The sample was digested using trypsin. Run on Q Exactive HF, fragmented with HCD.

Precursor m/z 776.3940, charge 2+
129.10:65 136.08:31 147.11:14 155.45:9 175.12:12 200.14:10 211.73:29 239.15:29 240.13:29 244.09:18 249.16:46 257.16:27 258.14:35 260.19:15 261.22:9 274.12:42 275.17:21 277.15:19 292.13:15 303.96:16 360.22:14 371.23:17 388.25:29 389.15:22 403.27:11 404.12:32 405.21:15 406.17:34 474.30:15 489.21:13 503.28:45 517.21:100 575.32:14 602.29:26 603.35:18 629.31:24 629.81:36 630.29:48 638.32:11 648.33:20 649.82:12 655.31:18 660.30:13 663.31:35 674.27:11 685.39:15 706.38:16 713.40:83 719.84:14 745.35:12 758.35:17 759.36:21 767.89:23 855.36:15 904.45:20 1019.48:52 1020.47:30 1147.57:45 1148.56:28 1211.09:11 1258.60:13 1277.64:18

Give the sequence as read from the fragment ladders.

From precursor m/z 776.3940 and charge 2+, the neutral mass comes to 1550.773 Da.

y series, C-terminal end first, starting from the mass of water plus a proton (19.018):
y1 147.11: +128.09 = K
y2 275.17: +128.06 = Q
y3 403.27: +128.10 = K
y4 474.30: +71.03 = A
y5 603.35: +129.05 = E
y7 904.45: +301.10 = tentatively D + W, order unknown
y8 1019.48: +115.03 = D
y9 1147.57: +128.09 = K
MH+ minus the last y ion: 404.21 = a stretch that the mass alone does not identify

With a proton (1.007) as the starting point, the b ladder from the N-terminus reads:
b2 277.15: +276.14 = tentatively L/I + Y, order unknown
b3 405.21: +128.06 = Q
b5 648.33: +243.12 = tentatively D + K, or G + W, or R + S, order unknown

Partial sequence: {276.14}QKD{301.10}EAKQK.

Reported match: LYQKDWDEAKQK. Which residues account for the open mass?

Gap 276.14 -> LY (276.147)
Gap 301.10 -> WD (301.106)
Total: 1550.773 Da calculated, 1550.773 Da from the precursor.

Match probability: 0.99
Fragment matches:
147.11: y1
275.17: y2
403.27: y3
474.30: y4
603.35: y5
904.45: y7
1019.48: y8
1147.57: y9
638.32: y10 2+
719.84: y11 2+
277.15: b2
405.21: b3
648.33: b5
1277.64: b10
129.10: y1-H2O
257.16: y2-H2O
258.14: y2-NH3
1258.60: y10-NH3
629.31: y10-H2O 2+
629.81: y10-NH3 2+
630.29: b10-H2O 2+
249.16: a2
767.89: prec-NH3 2+
136.08: imm Y